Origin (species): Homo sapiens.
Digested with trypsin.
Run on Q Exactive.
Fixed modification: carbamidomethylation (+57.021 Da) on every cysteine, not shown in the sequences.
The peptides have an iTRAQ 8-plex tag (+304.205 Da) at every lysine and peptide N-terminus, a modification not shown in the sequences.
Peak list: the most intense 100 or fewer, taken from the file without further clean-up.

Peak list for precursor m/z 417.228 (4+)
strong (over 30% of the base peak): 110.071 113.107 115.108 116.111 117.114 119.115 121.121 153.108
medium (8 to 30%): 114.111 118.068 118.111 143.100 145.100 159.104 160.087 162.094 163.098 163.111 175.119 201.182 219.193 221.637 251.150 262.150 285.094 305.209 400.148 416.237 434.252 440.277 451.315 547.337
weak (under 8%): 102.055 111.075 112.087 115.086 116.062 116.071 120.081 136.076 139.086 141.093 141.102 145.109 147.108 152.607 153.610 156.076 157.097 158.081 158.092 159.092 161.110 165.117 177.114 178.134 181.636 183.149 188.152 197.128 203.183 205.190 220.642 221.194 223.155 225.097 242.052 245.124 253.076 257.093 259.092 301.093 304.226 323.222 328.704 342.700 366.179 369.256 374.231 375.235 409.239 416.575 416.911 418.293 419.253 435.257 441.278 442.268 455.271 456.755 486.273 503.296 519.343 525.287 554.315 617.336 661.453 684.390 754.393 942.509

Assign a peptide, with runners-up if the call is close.
ELHLDHNQISR [99%]

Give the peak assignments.
110.071,immonium H
115.108,tag reporter
117.114,tag reporter
119.115,tag reporter
113.107,tag reporter
116.111,tag reporter
121.121,tag reporter
114.111,tag reporter
434.252,b1
175.119,y1
118.111,tag reporter
262.150,y2
547.337,b2
375.235,y3
158.092,y1-17
617.336,y5
111.075,immonium H 13C
503.296,y4
456.755,b5^2
754.393,y6
112.087,immonium R-17
435.257,b1 13C
102.055,immonium E
245.124,y2-17
342.700,b3^2
684.390,b3
486.273,y4-17
366.179,internal HLD
519.343,a2
525.287,b6^2

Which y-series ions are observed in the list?
y1, y2, y3, y4, y5 and y6.

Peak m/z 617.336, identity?
m/z 617.336 = y5; the last 5 residues (NQISR), charge 1+.

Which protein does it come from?
Fibromodulin (FMOD, Q06828), residues 180 to 190.